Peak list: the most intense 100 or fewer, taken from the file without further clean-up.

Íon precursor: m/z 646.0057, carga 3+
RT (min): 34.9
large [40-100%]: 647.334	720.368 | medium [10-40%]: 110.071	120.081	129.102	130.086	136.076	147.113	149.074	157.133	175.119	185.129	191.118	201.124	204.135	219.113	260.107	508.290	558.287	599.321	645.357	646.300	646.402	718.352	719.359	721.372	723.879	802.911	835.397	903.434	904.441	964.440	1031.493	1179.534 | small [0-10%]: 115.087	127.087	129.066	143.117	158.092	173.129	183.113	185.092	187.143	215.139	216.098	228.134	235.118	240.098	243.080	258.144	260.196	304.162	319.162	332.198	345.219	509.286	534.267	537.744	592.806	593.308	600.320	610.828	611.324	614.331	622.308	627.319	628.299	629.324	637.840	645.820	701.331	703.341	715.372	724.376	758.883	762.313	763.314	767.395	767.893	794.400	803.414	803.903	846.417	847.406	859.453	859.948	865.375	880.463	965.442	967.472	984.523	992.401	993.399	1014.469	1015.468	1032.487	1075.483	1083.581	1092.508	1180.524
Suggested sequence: AFLASPEHVNRPINAN[Deamidated]GK
Match confidence: good
Mods: deamidation on N16; Chemical formula: C85H134N26O26; Calculated mass: 1934.9963 Da; Mass error: -0.5 ppm; Intensity explained: 27%; Bonds covered: 9 of 17
Annotation: imm. H 110.071, imm. F 120.081, y(1)-H2O 129.102, y(1)-NH3 130.086, y(1) 147.113, a(2) 191.118, y(2) 204.135, b(2) 219.113, y(3) 319.162, b(3) 332.198, y(11)²⁺ 610.828, y(11)²⁺ 13C 611.324, y(13)²⁺ 723.879, y(13)²⁺ 13C 724.376, y(14)-NH3²⁺ 758.883, y(14)²⁺ 767.395, y(14)²⁺ 13C 767.893, y(15)-NH3²⁺ 794.400, y(15)²⁺ 802.911, y(15)²⁺ 13C 803.414, y(16)²⁺ 859.453, y(16)²⁺ 13C 859.948, y(9) 984.523

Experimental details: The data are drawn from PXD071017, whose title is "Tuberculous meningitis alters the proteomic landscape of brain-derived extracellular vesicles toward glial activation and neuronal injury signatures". The sample analysed here came from Oryctolagus cuniculus. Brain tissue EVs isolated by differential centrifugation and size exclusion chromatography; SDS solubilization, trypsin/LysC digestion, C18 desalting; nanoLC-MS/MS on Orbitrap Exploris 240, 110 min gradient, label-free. The sample: material: brain-derived extracellular vesicles. Digestion of the proteins employed trypsin. Data acquired on Orbitrap Exploris 240.